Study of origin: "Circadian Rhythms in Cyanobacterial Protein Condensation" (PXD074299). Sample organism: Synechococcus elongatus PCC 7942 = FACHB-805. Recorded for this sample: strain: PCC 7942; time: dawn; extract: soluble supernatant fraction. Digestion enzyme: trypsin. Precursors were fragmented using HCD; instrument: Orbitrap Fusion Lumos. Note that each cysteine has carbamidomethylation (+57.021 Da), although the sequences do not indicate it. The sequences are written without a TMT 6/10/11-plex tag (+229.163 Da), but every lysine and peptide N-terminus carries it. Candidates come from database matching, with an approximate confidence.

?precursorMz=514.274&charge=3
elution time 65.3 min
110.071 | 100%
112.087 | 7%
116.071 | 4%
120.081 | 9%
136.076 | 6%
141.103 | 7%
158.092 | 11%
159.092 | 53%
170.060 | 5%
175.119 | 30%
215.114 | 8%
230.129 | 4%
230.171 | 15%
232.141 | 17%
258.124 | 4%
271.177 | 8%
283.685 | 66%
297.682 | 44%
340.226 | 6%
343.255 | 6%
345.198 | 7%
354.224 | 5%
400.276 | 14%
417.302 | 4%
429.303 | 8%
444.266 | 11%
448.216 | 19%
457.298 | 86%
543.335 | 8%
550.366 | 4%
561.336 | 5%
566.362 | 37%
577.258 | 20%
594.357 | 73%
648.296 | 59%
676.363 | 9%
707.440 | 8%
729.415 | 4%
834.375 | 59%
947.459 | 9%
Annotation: 175.119 y1 +R, 232.141 y2 +G, 448.216 y4 +SE, 577.258 y5 +E, 648.296 y6 +A, 834.375 y7 +W, 947.459 y8 +I, 343.255 b1 +L, 400.276 b2 +G, 457.298 b3 +G, 594.357 b4 +H, 297.682 b4^2+, 707.440 b5 +I, 354.224 b5^2+, 158.092 y1-17, 215.114 y2-17, 429.303 a3, 566.362 a4, 230.129 int. WA-28, 258.124 int. WA, 110.071 immonium H, 112.087 immonium R-17, 159.092 immonium W, 230.171 tag ion
Peptide: LGGHIWAESEGR
Posterior probability: 99%
PTMs: only the fixed ones; Bond coverage: 10 of 11; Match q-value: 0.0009; Precursor neutral mass: 1539.800 Da; Residues the ladder does not order: S9-E10